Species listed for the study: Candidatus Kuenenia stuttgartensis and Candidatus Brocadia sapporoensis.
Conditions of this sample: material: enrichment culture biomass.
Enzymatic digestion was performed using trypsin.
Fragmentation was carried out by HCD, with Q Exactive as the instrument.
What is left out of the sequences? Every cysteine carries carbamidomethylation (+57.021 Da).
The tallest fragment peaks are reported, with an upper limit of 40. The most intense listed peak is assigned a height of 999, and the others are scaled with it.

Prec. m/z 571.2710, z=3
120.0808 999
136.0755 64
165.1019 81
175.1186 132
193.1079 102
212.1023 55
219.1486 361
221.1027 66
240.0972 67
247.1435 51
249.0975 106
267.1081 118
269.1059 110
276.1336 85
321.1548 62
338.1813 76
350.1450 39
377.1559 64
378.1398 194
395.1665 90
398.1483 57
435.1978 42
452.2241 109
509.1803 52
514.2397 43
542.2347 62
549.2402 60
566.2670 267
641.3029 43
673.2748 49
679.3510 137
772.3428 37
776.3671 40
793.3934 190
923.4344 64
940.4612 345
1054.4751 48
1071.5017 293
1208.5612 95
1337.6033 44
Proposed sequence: VFQEHMFNLNNYR (0.99)
Mods: none | Elemental formula: C77H110N22O21S | Mass error: -1.5 ppm | Matched intensity: 85% | Backbone bonds with an ion: 11 of 12 | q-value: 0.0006 | Species: Kuenenia stuttgartiensis | Precursor neutral mass: 1710.791 Da
Fragment ions: 120.0808 = imm(F), 136.0755 = imm(Y), 175.1186 = y_1, 219.1486 = a_2, 247.1435 = b_2, 249.0975 = int(EH-H2O), 267.1081 = int(EH), 269.1059 = int(HM), 276.1336 = int(FQ), 321.1548 = b_5^2, 338.1813 = y_2, 377.1559 = int(QEH-H2O), 395.1665 = int(QEH), 398.1483 = int(EHM), 435.1978 = y_3-NH3, 452.2241 = y_3, 542.2347 = int(FQEH), 549.2402 = y_4-NH3, 566.2670 = y_4, 641.3029 = b_5, 679.3510 = y_5, 772.3428 = b_6, 776.3671 = y_6-NH3, 793.3934 = y_6, 923.4344 = y_7-NH3, 940.4612 = y_7, 1054.4751 = y_8-NH3, 1071.5017 = y_8, 1208.5612 = y_9, 1337.6033 = y_10